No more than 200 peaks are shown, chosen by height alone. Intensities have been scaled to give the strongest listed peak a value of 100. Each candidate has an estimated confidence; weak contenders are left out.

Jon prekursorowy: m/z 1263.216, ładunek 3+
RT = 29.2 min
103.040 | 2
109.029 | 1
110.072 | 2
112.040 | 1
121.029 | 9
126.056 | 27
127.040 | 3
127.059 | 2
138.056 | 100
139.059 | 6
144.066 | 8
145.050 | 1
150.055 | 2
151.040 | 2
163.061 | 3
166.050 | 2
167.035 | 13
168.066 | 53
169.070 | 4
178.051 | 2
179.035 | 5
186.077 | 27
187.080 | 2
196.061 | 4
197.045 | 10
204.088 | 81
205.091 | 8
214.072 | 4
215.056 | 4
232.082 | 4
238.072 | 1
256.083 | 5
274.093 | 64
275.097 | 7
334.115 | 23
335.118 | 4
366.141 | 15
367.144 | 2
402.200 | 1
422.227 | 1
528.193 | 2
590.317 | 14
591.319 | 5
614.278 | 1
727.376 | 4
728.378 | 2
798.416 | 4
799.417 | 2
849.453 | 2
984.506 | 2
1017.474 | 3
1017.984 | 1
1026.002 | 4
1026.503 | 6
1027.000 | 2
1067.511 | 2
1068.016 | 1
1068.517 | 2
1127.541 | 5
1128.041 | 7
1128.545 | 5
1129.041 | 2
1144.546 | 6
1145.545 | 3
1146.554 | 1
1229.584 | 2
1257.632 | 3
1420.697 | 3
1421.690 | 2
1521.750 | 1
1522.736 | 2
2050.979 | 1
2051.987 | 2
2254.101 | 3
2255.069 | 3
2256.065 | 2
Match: SSLNQTYIC[Carbamidomethyl]SVAHPASSTK, glycosylated (about 1737 Da of glycan, composition uncertain)
Chance of being right: 0.90
Measured neutral mass: 3786.626 Da
Matched peaks: 110.072 -> immonium H, 138.056 -> HexNAc fragment, 139.059 -> HexNAc fragment isotope, 144.066 -> HexNAc fragment, 168.066 -> HexNAc-2H2O, 169.070 -> HexNAc-2H2O isotope, 186.077 -> HexNAc-H2O, 187.080 -> HexNAc-H2O isotope, 204.088 -> HexNAc, 205.091 -> HexNAc isotope, 366.141 -> HexHexNAc, 367.144 -> HexHexNAc isotope, 422.227 -> y4, 528.193 -> Hex2HexNAc, 590.317 -> y6, 591.319 -> y6 isotope, 614.278 -> b6-NH3, 727.376 -> y7, 728.378 -> y7 isotope, 798.416 -> y8, 799.417 -> y8 isotope, 984.506 -> y10, 1026.002 -> Y0++, 1026.503 -> Y0++ isotope, 1027.000 -> Y0++ 2nd isotope, 1127.541 -> Y1++, 1128.041 -> Y1++ isotope, 1128.545 -> Y1++ 2nd isotope, 1129.041 -> Y1++ 3rd isotope, 1144.546 -> y11, 1145.545 -> y11 isotope, 1146.554 -> y11 2nd isotope, 1257.632 -> y12, 1420.697 -> y13, 1421.690 -> y13 isotope, 1521.750 -> y14, 2050.979 -> Y0, 2051.987 -> Y0 isotope

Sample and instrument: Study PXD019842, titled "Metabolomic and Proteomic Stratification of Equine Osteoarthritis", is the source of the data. The material is from Equus caballus. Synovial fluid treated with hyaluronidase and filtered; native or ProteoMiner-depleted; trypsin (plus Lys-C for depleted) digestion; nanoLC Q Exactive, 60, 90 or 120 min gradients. The sample was digested using trypsin. The instrument was Q Exactive.